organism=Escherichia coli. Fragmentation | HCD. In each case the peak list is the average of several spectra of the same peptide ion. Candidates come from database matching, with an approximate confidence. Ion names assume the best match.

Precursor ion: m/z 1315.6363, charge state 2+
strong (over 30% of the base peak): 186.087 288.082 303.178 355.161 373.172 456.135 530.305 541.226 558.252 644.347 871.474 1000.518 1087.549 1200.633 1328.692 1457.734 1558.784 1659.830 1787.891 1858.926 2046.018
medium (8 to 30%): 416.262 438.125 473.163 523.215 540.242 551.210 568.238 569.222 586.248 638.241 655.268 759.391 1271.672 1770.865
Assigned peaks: {"303.178": "y2 +QR", "416.262": "y3 +L", "530.305": "y4 +N", "644.347": "y5 +N", "871.474": "y7 +IN", "1000.518": "y8 +E", "1087.549": "y9 +S", "1200.633": "y10 +L", "1271.672": "y11 +A", "1328.692": "y12 +G", "1457.734": "y13 +E", "1558.784": "y14 +T", "1659.830": "y15 +T", "1787.891": "y16 +Q", "1858.926": "y17 +A", "186.087": "b2 +NA", "473.163": "b5 +N[+0.9840]DG", "586.248": "b6 +I", "1770.865": "y16-NH3", "456.135": "b5-NH3", "568.238": "b6-H2O", "569.222": "b6-NH3", "655.268": "b7-H2O", "558.252": "a6", "288.082": "N[+0.9840]DG internal", "373.172": "DGIS internal"}
Proposed peptides:
* NAN[+0.9840]DGISVAQTTEGALSEINNNLQR [0.75]
* N[+0.9840]ANDGISVAQTTEGALSEINNNLQR [0.20]
Protein's organism: Escherichia coli